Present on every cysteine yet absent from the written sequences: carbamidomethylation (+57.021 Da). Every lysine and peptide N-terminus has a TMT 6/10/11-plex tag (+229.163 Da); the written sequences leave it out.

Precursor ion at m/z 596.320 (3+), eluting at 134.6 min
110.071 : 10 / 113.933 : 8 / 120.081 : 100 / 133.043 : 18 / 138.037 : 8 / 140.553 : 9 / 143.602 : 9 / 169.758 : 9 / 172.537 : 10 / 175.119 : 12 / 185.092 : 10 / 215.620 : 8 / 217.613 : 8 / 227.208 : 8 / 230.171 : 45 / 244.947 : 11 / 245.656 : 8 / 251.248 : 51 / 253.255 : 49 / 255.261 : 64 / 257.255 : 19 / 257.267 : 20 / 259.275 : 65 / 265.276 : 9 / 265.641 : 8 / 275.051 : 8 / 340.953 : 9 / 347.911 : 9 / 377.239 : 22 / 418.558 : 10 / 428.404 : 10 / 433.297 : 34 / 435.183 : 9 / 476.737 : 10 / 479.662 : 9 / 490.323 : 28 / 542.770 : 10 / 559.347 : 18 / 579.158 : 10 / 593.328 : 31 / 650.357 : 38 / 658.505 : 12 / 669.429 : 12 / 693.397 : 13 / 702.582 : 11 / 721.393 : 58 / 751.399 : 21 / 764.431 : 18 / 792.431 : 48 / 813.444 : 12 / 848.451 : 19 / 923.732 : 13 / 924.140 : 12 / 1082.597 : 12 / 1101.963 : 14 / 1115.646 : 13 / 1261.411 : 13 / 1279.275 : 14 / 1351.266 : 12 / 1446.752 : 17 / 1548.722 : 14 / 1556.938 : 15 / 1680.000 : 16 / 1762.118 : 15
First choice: FICAAFPSACGK
Conf.: 99%
Also possible: -
PTMs: only the fixed ones | Molecular formula: C75[13C]8H129N17[15N]2O20S2 | Bonds covered: 9 of 11 | Protein: phosphoenolpyruvate carboxykinase (GTP) (MGAL_10B018446, A0A8B6CG53) | Protein positions: 302-313 | Species: Mytilus galloprovincialis | Stretches of unproven order: S8-A9, G11-K12
Annotated peaks:
m/z 433.297: y2
m/z 593.328: y3
m/z 751.399: y5
m/z 848.451: y6
m/z 377.239: b1
m/z 490.323: b2
m/z 650.357: b3
m/z 721.393: b4
m/z 792.431: b5
m/z 693.397: a4
m/z 764.431: a5
m/z 120.081: imm. F
m/z 133.043: imm. C(cam)
m/z 230.171: cleaved tag

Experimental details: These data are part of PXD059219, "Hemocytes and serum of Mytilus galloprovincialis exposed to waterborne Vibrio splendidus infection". Organism of origin: Mytilus galloprovincialis. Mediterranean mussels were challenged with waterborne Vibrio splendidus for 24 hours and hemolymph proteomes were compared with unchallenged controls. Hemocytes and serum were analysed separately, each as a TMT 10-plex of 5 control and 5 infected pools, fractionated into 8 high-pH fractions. The protease here was trypsin. The instrument was LTQ Orbitrap Elite.